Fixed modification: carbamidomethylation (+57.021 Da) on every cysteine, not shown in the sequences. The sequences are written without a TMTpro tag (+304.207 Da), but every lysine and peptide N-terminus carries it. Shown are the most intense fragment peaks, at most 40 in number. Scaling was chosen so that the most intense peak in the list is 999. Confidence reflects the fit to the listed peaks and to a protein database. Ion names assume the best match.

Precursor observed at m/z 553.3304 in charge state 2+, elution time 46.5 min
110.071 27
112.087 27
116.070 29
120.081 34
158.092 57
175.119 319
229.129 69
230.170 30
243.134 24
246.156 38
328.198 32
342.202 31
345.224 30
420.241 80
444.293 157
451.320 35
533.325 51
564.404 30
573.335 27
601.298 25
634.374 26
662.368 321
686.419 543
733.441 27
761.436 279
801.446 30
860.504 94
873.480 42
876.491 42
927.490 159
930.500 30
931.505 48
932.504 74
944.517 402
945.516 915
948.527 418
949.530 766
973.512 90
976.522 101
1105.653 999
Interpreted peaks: y1 = 175.119; y2 = 246.156; y3 = 345.224; y4 = 444.293; y5 = 573.335; y6 = 686.419; b1 = 420.241; b2 = 533.325; b3 = 662.368; b4 = 761.436; b5 = 860.504; y1-NH3 = 158.092; y2-NH3 = 229.129; y3-NH3 = 328.198; a3 = 634.374; a4 = 733.441; parent = 1105.653; internal LEV = 342.202; immonium R-NH3 = 112.087
Best candidate: DLEVVAR
Probability: 0.99
Modifications: only the fixed ones
Calculated monoisotopic mass: 1104.6464 Da
Precursor mass error: -0.1 ppm
Neutral mass: 1104.646 Da
Residues whose order the peaks leave open: none

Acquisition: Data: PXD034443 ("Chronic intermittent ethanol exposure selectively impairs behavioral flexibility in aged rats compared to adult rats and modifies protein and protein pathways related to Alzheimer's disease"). Organism(s): Rattus norvegicus. Recorded for this sample: material: hippocampus; time: aged (70 weeks old at start); tmt mix: ethanol gavage and water gavage rats; fraction: 17. Digested with trypsin. The measurements were made on Q Exactive HF.